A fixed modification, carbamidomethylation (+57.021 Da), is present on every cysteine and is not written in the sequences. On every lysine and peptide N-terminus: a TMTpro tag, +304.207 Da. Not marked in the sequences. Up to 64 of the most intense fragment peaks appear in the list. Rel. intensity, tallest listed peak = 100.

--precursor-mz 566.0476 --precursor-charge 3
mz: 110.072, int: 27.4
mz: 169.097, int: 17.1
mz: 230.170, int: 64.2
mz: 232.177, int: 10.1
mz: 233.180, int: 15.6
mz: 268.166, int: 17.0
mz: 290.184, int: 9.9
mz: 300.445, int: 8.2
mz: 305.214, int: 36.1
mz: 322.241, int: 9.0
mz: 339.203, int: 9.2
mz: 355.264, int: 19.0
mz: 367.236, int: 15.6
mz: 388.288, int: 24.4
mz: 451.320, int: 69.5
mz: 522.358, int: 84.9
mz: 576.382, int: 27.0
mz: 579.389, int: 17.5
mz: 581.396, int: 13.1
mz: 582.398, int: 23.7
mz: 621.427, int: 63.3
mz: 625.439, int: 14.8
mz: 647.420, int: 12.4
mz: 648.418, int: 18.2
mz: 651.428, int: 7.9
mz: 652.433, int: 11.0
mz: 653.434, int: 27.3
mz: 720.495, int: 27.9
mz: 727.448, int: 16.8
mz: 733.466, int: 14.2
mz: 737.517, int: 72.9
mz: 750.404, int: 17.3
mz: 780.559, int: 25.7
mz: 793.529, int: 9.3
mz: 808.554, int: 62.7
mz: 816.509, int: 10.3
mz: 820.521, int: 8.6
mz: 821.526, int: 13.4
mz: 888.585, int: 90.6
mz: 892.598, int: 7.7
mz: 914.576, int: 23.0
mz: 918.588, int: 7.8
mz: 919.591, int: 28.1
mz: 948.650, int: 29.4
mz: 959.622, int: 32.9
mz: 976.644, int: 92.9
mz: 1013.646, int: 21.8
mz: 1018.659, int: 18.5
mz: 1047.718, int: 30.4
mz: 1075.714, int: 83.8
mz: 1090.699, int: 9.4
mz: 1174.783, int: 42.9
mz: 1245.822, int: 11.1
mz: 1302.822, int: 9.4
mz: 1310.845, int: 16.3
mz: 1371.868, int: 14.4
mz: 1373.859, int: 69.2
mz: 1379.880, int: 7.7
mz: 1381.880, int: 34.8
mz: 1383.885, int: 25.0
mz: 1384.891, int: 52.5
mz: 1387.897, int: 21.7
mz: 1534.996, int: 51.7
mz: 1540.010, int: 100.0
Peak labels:
internal-AP: 169.097
internal-PAV: 268.166
whole tag: 305.214
internal-APAV: 339.203
internal-PAVV: 367.236
y1: 451.320
y2: 522.358
y3: 621.427
y4: 720.495
b1: 737.517
a2: 780.559
b2: 808.554
y6: 888.585
a4: 948.650
y7: 959.622
b4: 976.644
a5: 1047.718
b5: 1075.714
b6: 1174.783
b7: 1245.822
Matches:
- KAPAVVAK [near certain]
Elemental formula: C60[13C]21H141N13[15N]6O18
Intensity explained: 49%
Backbone bonds with an ion: 6 of 7
Order taken from the database: P3-A4

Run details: Species: Homo sapiens. The protease here was trypsin. Acquisition instrument: Q Exactive HF-X. Peaks come from MaxQuant's processed lists, in which most multiply charged fragments are given as 1+.